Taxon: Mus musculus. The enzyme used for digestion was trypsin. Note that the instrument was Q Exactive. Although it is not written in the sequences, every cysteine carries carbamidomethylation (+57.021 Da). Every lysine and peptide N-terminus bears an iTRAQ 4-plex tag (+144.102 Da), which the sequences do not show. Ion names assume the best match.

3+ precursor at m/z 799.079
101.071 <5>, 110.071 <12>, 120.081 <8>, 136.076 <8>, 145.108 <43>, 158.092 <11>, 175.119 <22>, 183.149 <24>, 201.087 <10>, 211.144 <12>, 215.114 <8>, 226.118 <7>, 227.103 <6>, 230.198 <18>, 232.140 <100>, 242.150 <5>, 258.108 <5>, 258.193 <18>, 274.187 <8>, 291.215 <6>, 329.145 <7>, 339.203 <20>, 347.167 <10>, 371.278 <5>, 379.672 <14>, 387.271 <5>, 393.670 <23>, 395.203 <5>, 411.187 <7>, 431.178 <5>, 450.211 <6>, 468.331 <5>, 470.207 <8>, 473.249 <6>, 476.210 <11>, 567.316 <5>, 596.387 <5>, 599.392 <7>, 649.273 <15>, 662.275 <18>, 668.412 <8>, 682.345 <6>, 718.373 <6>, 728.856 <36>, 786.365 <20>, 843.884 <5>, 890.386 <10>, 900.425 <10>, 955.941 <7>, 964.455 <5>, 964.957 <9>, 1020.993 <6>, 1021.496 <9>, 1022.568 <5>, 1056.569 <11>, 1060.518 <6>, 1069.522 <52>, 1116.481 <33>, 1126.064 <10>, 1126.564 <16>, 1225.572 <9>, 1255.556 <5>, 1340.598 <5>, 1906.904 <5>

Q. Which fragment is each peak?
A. 232.140 is y2 | 1069.522 is y19²⁺ | 145.108 is tag ion | 728.856 is y13²⁺ | 1116.481 is y10 | 183.149 is PL-CO internal | 175.119 is y1 | 786.365 is y14²⁺ | 339.203 is PLQ internal | 230.198 is a1 | 662.275 is y6 | 258.193 is b1 | 211.144 is PL internal | 158.092 is y1-NH3 | 476.210 is y4 | 890.386 is y8 | 900.425 is y16²⁺ | 347.167 is y3 | 1021.496 is y18²⁺+i | 964.957 is y17²⁺+i | 215.114 is y2-NH3 | 955.941 is y17-NH3²⁺ | 227.103 is PE internal | 1060.518 is y19-H2O²⁺ | 1020.993 is y18²⁺ | 682.345 is PLQLDD internal | 964.455 is y17²⁺ | 843.884 is y15²⁺ | 101.071 is immonium Q | 468.331 is b3 | 567.316 is PLQLD internal | 596.387 is b4 | 242.150 is LQ internal | 1255.556 is y11-NH3

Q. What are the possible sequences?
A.
#1 LPLQLDDAIRPEVEGEEDGR | firm

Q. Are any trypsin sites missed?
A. It has none.

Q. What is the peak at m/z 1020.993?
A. That's y18²⁺ at m/z 1020.993, in other words the last 18 residues (LQLDDAIRPEVEGEEDGR), charge 2+.